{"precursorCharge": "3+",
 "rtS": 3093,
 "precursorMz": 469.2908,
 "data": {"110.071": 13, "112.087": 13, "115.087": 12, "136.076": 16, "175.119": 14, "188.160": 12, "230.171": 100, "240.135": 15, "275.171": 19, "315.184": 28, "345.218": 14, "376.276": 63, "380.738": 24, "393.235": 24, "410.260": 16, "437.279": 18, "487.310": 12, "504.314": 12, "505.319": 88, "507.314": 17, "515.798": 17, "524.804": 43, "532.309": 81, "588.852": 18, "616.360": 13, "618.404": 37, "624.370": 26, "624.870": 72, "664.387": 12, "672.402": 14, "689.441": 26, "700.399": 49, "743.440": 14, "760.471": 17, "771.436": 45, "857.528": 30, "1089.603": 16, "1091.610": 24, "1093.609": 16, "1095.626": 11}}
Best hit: (tmt)-YRPAALEK(tmt)
Probability correct: 0.99
Modified residues: a TMT 6/10/11-plex tag on the N-terminus and a TMT 6/10/11-plex tag on K8
Formula: C59[13C]8H110N14[15N]2O16
Calculated mass: 1404.8495 Da
Backbone bonds with an ion: 7 of 7
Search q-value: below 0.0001
Protein match: Ubiquitin carboxyl-terminal hydrolase 34 (USP34, Q70CQ2)
Position in protein: 2509-2516
Order taken from the database: none
Marked peaks:
whole tag: 230.171
y2: 505.319
b2-NH3: 532.309
y1: 376.276
b4-NH3: 700.399
b5-NH3: 771.436
y3: 618.404
y6: 857.528
b3-NH3²⁺: 315.184
y4: 689.441
y5²⁺: 380.738
b1: 393.235
b2²⁺: 275.171
y7²⁺: 507.314
y5: 760.471
b7²⁺: 515.798
Y immonium: 136.076
PAA internal: 240.135
y5-NH3: 743.440
y4²⁺: 345.218
R-NH3 immonium: 112.087
y2-H2O: 487.310

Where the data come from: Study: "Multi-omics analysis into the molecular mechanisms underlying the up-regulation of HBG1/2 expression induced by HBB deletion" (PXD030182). Organism(s): Homo sapiens. Experimental condition: strain: HUDEP2; material: cells; mixed conditions: wild type and HBB knockout. Digestion enzyme: trypsin. The measurements used LTQ Orbitrap as the mass spectrometer and HCD for fragmentation.